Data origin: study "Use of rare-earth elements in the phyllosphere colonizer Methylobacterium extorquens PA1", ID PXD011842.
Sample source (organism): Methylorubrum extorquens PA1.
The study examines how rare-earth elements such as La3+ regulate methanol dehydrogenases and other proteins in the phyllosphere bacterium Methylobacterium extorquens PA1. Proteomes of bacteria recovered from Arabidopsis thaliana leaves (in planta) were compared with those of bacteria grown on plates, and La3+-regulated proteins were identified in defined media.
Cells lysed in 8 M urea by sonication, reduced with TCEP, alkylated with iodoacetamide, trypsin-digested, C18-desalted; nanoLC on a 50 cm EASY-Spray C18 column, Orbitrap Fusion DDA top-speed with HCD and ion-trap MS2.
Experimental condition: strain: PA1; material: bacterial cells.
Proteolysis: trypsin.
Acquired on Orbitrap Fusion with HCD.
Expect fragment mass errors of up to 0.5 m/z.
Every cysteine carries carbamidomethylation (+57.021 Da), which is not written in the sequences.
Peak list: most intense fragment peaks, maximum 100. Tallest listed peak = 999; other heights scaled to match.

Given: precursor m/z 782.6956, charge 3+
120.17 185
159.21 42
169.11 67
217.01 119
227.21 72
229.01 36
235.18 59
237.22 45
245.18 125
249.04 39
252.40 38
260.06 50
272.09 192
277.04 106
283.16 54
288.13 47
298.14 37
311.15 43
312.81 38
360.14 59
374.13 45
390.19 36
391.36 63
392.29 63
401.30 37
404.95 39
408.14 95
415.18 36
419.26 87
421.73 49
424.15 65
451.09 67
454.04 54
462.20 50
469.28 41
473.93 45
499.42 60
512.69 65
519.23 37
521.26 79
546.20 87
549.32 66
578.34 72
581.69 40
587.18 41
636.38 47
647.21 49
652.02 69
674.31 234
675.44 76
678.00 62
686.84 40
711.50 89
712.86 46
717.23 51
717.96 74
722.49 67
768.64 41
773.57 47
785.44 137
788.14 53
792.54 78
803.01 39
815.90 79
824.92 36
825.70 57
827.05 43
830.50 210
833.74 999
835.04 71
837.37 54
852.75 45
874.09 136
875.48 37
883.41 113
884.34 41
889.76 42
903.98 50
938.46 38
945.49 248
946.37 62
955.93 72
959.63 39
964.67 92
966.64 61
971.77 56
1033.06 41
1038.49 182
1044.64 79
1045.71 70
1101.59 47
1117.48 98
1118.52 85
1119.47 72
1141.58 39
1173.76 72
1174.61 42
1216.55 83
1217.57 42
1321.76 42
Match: TGLFYVPTNHVCMDYEPFR
Match probability: 90%
Alternative assignments: -
Molecular formula: C107H152N26O30S2
Theoretical neutral mass: 2345.0609 Da
Mass error: +1.7 ppm
Cleavages seen: 6 of 18
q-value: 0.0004
Order not fixed by the main ion series: T1-G2, F4-V6, P7-H10, C12-D14, Y15-R19
Ion assignments: 711.50 y5, 1117.48 y8, 1216.55 y9, 833.74 y13 2+, 159.21 b2, 272.09 b3, 874.09 y14-H2O 2+, 419.26 y3 or b4, 964.67 y15 2+ or b16 2+, 120.17 imm. F, 1118.52 y8 iso1, 1217.57 y9 iso1